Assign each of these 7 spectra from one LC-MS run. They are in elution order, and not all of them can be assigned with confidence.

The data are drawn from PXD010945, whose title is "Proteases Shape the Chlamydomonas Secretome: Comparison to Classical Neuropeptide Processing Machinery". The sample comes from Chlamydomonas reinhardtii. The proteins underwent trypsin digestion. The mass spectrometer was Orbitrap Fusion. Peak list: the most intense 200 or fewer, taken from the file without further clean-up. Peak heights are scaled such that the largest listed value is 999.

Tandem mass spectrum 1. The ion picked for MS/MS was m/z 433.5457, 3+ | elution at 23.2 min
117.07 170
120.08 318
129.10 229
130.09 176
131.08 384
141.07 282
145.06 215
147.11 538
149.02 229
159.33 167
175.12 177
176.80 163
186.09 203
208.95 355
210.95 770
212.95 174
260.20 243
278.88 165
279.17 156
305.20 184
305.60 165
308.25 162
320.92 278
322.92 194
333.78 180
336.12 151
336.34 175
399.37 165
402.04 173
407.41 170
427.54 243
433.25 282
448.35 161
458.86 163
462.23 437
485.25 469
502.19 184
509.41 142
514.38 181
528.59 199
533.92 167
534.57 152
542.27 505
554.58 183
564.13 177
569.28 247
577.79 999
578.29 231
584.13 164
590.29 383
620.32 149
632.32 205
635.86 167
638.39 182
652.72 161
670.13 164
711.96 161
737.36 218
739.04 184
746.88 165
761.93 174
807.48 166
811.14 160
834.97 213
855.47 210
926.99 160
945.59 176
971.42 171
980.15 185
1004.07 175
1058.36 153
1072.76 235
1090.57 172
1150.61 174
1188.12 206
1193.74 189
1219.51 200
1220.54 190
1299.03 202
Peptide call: GSANDTDKSYIK (prob. 99%)
Marked peaks:
577.79,y10(2+)
147.11,y1
542.27,y9(2+)
485.25,y8(2+)
569.28,y10-NH3(2+)
427.54,precursor-H2O(3+)
260.20,y2
578.29,y10(2+) iso1
129.10,y1-H2O
145.06,b2
638.39,y5
130.09,y1-NH3
117.07,a2

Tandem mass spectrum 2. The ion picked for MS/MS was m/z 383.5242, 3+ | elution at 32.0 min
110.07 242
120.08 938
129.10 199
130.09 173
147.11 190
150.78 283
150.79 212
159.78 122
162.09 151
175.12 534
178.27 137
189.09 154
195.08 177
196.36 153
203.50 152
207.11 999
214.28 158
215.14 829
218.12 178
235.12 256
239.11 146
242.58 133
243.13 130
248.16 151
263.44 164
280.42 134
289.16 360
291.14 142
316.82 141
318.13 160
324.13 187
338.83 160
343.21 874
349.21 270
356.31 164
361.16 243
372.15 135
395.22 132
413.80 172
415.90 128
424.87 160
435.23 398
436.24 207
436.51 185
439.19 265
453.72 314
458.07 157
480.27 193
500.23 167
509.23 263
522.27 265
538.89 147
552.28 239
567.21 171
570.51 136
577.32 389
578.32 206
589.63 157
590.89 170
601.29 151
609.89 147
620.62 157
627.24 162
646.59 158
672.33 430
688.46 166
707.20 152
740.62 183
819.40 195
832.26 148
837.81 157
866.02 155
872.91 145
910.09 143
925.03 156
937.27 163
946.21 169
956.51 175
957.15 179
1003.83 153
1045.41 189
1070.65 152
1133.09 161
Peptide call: LESFADHTTK (prob. 99%)
Marked peaks:
120.08,immonium F
215.14,a2
672.33,y6
453.72,y8(2+)
349.21,y3
509.23,y9-H2O(2+)
110.07,immonium H
129.10,y1-H2O
819.40,y7
147.11,y1
324.13,int ADH
130.09,y1-NH3
601.29,y5
248.16,y2
243.13,b2

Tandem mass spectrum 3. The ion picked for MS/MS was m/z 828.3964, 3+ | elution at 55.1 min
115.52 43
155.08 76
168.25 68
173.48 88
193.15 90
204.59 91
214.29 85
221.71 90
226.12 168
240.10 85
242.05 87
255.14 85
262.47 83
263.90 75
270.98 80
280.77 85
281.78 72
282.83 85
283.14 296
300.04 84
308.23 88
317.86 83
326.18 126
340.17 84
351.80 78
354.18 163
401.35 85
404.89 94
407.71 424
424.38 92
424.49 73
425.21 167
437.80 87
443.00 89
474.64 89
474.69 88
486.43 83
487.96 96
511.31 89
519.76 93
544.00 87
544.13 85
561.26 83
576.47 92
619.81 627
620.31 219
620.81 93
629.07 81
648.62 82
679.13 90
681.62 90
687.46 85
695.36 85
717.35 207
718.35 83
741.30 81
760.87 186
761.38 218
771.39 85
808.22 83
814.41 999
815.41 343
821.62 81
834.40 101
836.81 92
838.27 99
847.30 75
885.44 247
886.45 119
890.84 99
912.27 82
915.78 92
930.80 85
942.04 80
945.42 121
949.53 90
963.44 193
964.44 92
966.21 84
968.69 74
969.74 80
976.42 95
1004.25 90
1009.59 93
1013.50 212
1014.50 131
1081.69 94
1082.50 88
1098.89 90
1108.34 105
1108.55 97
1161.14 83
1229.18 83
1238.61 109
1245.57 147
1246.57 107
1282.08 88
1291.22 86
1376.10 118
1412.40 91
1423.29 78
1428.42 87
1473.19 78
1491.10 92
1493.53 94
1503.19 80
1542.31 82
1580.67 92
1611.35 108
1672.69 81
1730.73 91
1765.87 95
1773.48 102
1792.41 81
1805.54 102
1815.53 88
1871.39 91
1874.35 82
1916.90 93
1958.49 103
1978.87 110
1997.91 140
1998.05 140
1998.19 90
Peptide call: LYQGGAGAGGMPGGAPGAGAAPSGGSGAGPK (prob. 60%) or something unlisted (prob. 40%)
Marked peaks:
814.41,y10
619.81,y16(2+)
407.71,y10(2+)
815.41,y10 iso1
283.14,int PGGA
885.44,y11
620.31,y16(2+) iso1
761.38,y20(2+) iso1
1013.50,y13
717.35,y9
963.44,b11
760.87,y20(2+)
226.12,int GAP
425.21,int PGAGAA
354.18,int PGAGA
1245.57,b15
1014.50,y13 iso1
945.42,b11-H2O
886.45,y11 iso1
1238.61,y16
1246.57,b15 iso1
620.81,y16(2+) iso2
964.44,b11 iso1

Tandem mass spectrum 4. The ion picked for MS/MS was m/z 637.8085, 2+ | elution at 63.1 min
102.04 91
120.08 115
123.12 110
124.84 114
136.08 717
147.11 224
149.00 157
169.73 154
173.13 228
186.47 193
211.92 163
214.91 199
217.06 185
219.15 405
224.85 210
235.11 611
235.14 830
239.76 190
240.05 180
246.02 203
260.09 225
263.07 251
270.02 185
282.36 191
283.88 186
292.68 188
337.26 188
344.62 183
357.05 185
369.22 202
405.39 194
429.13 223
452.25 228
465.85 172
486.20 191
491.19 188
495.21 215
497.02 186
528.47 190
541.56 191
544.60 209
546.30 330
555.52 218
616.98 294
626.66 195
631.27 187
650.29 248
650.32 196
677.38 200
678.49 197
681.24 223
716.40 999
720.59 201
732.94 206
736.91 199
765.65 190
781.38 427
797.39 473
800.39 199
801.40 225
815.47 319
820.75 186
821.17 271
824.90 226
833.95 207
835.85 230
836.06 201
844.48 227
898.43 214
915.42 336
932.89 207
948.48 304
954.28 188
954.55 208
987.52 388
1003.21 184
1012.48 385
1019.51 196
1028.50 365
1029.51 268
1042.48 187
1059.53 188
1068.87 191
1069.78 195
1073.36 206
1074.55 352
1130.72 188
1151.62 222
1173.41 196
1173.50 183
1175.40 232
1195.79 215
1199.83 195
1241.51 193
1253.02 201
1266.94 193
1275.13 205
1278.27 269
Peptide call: VYNTFDAM[+15.9949]GLK (prob. 90%)
Marked peaks:
235.14,a2
136.08,immonium Y
797.39,y7
1012.48,y9
948.48,y9-CH4SO
147.11,y1
898.43,y8
650.32,y6
120.08,immonium F
Probable second peptide in the scan: FVLDDTTNPPR (2+, m/z 637.82): y3 369.22, y7 800.39, y8 915.42, y9 1028.50

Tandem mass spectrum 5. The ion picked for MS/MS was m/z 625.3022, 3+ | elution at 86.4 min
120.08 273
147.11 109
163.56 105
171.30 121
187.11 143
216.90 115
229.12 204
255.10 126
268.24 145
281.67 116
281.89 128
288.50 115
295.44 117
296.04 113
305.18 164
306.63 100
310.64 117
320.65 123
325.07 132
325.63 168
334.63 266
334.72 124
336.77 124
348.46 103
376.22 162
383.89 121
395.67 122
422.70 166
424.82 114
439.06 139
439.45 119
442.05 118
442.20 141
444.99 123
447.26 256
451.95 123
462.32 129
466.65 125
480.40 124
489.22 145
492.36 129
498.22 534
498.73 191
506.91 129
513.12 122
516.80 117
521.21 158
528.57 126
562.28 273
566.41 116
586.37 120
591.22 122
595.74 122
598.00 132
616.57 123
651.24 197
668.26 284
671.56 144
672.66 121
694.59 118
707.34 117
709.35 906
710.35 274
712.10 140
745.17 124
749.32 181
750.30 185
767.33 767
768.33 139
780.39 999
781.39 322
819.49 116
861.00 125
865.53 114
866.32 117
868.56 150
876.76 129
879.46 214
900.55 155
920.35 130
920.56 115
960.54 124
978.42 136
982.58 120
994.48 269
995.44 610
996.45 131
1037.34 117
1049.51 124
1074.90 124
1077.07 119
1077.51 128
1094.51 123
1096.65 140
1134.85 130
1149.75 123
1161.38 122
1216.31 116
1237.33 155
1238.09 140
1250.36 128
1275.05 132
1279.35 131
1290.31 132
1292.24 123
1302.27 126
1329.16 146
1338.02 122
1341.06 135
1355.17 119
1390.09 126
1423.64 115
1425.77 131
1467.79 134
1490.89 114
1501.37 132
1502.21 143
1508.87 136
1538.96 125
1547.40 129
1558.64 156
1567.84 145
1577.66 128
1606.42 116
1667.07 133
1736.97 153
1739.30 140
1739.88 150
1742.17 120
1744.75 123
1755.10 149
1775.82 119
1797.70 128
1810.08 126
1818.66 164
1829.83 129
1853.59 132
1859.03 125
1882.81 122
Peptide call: QGHTDEVLDVAFDAAGTK (prob. 99%)
Marked peaks:
780.39,y8
709.35,y7
767.33,b7
995.44,b9
498.22,b9(2+)
781.39,y8 iso1
668.26,b6
710.35,y7 iso1
562.28,y6
120.08,immonium F
994.48,y10
334.63,b6(2+)
447.26,y5
879.46,y9
229.12,int EV
651.24,b6-NH3
498.73,b9(2+) iso1
750.30,b7-NH3
749.32,b7-H2O
325.63,b6-H2O(2+)
305.18,y3
376.22,y4
521.21,b5-H2O
489.22,b9-H2O(2+)
768.33,b7 iso1
978.42,b9-NH3
996.45,b9 iso1
1094.51,b10
147.11,y1

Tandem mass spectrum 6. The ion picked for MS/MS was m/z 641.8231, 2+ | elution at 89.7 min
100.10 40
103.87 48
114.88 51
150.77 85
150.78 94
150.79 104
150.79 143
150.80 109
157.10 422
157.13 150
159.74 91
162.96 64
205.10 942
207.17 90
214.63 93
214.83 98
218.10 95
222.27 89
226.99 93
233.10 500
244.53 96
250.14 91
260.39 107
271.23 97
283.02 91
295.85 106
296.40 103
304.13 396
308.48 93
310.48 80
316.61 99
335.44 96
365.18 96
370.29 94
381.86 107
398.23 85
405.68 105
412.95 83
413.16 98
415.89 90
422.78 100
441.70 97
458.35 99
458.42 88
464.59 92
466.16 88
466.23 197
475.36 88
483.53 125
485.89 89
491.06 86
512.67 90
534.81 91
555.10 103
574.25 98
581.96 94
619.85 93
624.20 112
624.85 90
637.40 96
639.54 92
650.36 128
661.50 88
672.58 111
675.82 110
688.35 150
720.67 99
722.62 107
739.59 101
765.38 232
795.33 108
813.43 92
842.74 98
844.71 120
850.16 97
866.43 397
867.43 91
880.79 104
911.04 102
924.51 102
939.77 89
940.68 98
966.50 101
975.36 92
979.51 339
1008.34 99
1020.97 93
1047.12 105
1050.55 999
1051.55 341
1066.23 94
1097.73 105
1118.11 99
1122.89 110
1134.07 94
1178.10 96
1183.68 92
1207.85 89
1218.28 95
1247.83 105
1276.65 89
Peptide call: TMALTDLATSMK (prob. 99%)
Marked peaks:
1050.55,y10
205.10,a2
233.10,b2
866.43,y8
304.13,b3
1051.55,y10 iso1
979.51,y9
765.38,y7
466.23,y4
650.36,y6
365.18,y3
867.43,y8 iso1

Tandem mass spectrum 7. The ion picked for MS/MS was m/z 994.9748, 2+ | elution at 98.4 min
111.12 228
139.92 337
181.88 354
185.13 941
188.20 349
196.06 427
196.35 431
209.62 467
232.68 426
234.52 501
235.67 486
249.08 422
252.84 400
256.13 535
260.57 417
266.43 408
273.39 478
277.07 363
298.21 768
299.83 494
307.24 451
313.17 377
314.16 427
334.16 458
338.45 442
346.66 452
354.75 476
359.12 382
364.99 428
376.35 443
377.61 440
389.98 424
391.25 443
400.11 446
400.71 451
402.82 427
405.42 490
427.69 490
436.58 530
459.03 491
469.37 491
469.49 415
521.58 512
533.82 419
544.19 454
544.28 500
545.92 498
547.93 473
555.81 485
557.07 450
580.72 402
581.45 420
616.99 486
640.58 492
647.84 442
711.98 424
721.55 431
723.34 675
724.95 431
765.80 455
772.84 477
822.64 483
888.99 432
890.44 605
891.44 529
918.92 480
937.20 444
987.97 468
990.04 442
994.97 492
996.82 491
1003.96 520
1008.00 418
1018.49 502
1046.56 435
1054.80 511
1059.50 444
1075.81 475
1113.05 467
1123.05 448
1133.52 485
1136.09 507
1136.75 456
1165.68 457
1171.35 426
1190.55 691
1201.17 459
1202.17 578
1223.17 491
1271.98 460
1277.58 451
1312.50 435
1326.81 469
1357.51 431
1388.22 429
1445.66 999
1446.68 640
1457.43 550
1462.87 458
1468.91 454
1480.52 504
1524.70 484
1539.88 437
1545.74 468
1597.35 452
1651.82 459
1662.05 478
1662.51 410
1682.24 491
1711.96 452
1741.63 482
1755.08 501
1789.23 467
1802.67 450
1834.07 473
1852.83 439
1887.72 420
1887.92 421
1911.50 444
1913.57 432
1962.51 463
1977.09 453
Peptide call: LAIMDPASGDQPLFNEDR (prob. 90%)
Marked peaks:
1445.66,y13
185.13,b2
298.21,b3
1190.55,y10
723.34,y13(2+)
890.44,y7
891.44,y7 iso1
1018.49,y8
544.28,b5
994.97,precursor(2+)
1133.52,y9
1277.58,y11